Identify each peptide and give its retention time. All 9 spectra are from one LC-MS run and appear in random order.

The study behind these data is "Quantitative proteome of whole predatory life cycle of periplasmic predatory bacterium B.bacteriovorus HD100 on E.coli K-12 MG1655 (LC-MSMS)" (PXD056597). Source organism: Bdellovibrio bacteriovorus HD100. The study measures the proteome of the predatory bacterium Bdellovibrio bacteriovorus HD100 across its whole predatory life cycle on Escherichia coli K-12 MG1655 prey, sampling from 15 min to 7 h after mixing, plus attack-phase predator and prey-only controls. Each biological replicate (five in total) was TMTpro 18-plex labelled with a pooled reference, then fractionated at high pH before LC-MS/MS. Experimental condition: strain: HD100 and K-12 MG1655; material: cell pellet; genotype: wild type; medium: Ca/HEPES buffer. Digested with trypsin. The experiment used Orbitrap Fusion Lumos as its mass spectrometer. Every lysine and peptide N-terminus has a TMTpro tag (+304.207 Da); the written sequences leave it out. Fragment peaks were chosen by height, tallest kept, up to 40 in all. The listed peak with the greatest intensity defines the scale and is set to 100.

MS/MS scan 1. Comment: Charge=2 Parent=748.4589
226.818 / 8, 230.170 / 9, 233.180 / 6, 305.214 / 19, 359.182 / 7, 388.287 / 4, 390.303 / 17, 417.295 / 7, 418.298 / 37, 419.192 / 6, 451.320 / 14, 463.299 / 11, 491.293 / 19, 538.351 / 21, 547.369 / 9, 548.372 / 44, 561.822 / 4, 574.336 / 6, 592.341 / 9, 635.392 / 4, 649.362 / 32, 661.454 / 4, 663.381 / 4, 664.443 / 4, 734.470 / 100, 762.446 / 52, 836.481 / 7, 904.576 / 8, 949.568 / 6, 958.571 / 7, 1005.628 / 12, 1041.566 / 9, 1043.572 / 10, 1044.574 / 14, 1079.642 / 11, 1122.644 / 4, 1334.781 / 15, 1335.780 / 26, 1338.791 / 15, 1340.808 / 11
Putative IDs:
1. WTGIPVSK (secure, 99%)
Fragment matches: 305.214 tag ion | 451.320 y1 | 463.299 a1 | 491.293 b1 | 538.351 y2 | 574.336 b2-H2O | 592.341 b2 | 649.362 b3 | 734.470 y4 | 762.446 b4 | 904.576 y6 | 958.571 b6 | 1005.628 y7
RT (min): 70.5

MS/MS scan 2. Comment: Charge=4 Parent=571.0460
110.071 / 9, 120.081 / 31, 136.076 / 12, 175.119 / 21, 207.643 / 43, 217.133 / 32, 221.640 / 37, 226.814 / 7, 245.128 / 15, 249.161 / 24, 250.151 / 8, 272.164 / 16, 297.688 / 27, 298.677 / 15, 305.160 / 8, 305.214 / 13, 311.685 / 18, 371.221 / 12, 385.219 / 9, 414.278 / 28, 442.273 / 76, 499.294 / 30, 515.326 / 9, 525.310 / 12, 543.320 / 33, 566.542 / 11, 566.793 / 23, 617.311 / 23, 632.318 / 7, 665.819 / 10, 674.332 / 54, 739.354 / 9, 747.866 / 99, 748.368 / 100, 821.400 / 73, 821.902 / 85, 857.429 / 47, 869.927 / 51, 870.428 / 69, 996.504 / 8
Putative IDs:
1. HTPFFNGYRPQFYFR (secure, 99%)
Fragment matches: 110.071 imm H | 120.081 imm F | 136.076 imm Y | 175.119 y1 | 217.133 PF-CO internal | 221.640 b1^2 | 245.128 PF internal | 272.164 b2^2 | 305.160 y2-NH3 | 305.214 tag ion | 311.685 b3-H2O^2 | 385.219 b4-H2O^2 | 414.278 a1 | 442.273 b1 | 515.326 a2 | 525.310 b2-H2O | 543.320 b2 | 566.542 precursor-H2O^4 | 566.793 precursor-NH3^4 | 617.311 y9^2 | 632.318 y4 | 665.819 y10-NH3^2 | 674.332 y10^2 | 739.354 y11-NH3^2 | 747.866 y11^2 | 748.368 y11^2 isotope | 821.400 y12^2 | 821.902 y12^2 isotope | 857.429 y6 | 869.927 y13^2 | 870.428 y13^2 isotope | 996.504 y7-NH3
RT (min): 73.1

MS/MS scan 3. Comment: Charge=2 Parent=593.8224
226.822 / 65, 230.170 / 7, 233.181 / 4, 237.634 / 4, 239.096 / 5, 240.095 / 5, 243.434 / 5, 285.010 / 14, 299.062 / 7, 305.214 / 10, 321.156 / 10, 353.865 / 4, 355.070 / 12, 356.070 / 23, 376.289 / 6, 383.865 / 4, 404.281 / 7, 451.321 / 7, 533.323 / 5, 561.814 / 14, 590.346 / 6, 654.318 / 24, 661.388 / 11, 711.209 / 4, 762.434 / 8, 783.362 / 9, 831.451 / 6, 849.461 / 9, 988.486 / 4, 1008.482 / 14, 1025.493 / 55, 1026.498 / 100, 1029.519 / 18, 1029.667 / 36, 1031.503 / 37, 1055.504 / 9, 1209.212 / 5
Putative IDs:
1. VEGATSYR (secure, 99%)
Fragment matches: 305.214 tag ion | 321.156 y2-NH3 | 376.289 a1 | 404.281 b1 | 533.323 b2 | 590.346 b3 | 654.318 y6 | 661.388 b4 | 762.434 b5 | 783.362 y7 | 831.451 b6-H2O | 849.461 b6
RT (min): 37.4

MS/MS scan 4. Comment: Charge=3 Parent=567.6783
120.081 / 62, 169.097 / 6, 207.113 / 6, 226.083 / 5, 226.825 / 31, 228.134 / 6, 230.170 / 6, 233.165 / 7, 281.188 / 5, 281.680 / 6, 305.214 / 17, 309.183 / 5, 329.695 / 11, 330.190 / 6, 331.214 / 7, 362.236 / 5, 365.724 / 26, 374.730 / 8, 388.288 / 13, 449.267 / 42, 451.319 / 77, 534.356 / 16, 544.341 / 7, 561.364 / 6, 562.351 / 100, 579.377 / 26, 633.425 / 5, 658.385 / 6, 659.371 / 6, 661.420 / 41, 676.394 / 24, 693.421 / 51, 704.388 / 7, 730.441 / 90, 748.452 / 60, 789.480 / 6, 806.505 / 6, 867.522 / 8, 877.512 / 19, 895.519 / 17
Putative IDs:
1. GSIVSFINQK (secure, 99%)
Fragment matches: 120.081 imm F | 228.134 IN internal | 281.680 y2-NH3^2 | 305.214 tag ion | 362.236 b1 | 449.267 b2 | 451.319 y1 | 534.356 a3 | 544.341 b3-H2O | 561.364 y2-H2O | 562.351 b3 | 579.377 y2 | 633.425 a4 | 661.420 b4 | 676.394 y3-NH3 | 693.421 y3 | 730.441 b5-H2O | 748.452 b5 | 789.480 y4-NH3 | 806.505 y4 | 867.522 a6 | 877.512 b6-H2O | 895.519 b6
RT (min): 77.2

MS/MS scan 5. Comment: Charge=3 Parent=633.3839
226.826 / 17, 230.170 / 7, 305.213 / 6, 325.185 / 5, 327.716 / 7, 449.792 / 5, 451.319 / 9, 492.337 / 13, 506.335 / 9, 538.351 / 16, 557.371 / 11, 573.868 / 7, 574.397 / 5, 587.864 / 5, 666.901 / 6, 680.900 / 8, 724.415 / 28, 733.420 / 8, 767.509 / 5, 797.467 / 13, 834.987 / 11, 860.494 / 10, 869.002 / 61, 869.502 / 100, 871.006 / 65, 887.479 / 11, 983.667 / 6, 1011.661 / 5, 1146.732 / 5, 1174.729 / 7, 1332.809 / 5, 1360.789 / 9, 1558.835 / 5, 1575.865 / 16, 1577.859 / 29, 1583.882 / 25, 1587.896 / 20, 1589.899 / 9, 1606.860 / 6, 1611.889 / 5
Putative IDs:
1. LRPLNLYGESK (secure, 99%)
Fragment matches: 305.213 tag ion | 325.185 PLN internal | 327.716 b3-NH3^2 | 449.792 b5^2 | 451.319 y1 | 506.335 b6^2 | 538.351 y2 | 557.371 b2-NH3 | 574.397 b2 | 587.864 b7^2 | 680.900 b9^2 | 724.415 y4 | 767.509 b4-NH3 | 887.479 y5 | 983.667 a6 | 1011.661 b6 | 1146.732 a7 | 1174.729 b7 | 1360.789 b9
RT (min): 65.3

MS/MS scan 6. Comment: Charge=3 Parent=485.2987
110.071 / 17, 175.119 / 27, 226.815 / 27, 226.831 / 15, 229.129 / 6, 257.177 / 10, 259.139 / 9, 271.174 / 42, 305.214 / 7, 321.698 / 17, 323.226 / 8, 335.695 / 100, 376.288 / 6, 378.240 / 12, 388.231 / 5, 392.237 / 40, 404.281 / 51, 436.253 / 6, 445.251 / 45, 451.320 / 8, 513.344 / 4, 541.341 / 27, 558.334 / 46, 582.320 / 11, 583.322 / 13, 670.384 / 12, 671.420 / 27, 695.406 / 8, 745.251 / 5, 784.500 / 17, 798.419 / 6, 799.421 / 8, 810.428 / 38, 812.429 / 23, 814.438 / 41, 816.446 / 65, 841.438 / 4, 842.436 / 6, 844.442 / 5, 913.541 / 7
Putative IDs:
1. VHELLLGAAAR (secure, 99%)
Fragment matches: 110.071 imm H | 175.119 y1 | 229.129 y2-NH3 | 271.174 b2^2 | 305.214 tag ion | 335.695 b3^2 | 376.288 a1 | 388.231 y4 | 392.237 b4^2 | 404.281 b1 | 445.251 y5 | 513.344 a2 | 541.341 b2 | 558.334 y6 | 670.384 b3 | 671.420 y7 | 784.500 y8 | 913.541 y9
RT (min): 61.7

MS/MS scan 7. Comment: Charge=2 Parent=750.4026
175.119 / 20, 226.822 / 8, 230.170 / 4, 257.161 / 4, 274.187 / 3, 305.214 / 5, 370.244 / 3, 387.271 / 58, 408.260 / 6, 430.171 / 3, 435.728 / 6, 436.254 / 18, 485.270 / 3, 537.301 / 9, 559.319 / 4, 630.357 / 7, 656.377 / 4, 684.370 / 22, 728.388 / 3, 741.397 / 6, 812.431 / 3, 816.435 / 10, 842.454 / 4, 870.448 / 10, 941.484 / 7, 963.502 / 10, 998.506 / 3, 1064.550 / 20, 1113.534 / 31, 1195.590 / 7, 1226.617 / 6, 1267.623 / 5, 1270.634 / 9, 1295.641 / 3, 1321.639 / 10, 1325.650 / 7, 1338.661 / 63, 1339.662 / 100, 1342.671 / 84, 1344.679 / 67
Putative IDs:
1. MTFWAGDLVR (secure, 99%)
Fragment matches: 175.119 y1 | 257.161 y2-NH3 | 274.187 y2 | 305.214 tag ion | 370.244 y3-NH3 | 387.271 y3 | 408.260 a1 | 430.171 WAGD internal | 436.254 b1 | 485.270 y4-NH3 | 537.301 b2 | 559.319 y5 | 630.357 y6 | 656.377 a3 | 684.370 b3 | 741.397 precursor-H2O^2 | 816.435 y7 | 842.454 a4 | 870.448 b4 | 941.484 b5 | 963.502 y8 | 998.506 b6 | 1064.550 y9 | 1113.534 b7 | 1226.617 b8
RT (min): 84.9

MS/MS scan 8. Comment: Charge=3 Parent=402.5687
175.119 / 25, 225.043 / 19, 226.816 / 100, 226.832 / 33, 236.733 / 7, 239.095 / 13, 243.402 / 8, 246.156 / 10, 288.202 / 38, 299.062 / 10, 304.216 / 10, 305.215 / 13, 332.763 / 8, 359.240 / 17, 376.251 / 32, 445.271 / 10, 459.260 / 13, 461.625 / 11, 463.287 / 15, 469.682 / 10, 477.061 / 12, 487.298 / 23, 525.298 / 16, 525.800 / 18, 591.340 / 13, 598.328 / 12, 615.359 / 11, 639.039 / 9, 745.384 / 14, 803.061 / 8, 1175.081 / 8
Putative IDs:
1. ASQQQLAR (secure, 99%)
Fragment matches: 175.119 y1 | 246.156 y2 | 305.215 tag ion | 359.240 y3 | 376.251 b1 | 445.271 b2-H2O | 463.287 b2 | 487.298 y4 | 591.340 b3 | 598.328 y5-NH3 | 615.359 y5
RT (min): 29.0

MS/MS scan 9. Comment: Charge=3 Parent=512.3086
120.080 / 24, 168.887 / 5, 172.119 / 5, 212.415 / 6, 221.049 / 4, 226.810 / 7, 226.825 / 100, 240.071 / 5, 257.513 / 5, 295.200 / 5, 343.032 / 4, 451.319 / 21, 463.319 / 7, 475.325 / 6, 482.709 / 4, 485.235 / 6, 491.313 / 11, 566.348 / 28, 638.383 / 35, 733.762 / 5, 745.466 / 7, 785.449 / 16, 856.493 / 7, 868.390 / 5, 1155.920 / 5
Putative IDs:
1. SVFFALDK (secure, 99%)
Fragment matches: 120.080 imm F | 451.319 y1 | 463.319 a2 | 491.313 b2 | 566.348 y2 | 638.383 b3 | 785.449 b4 | 856.493 b5
RT (min): 83.9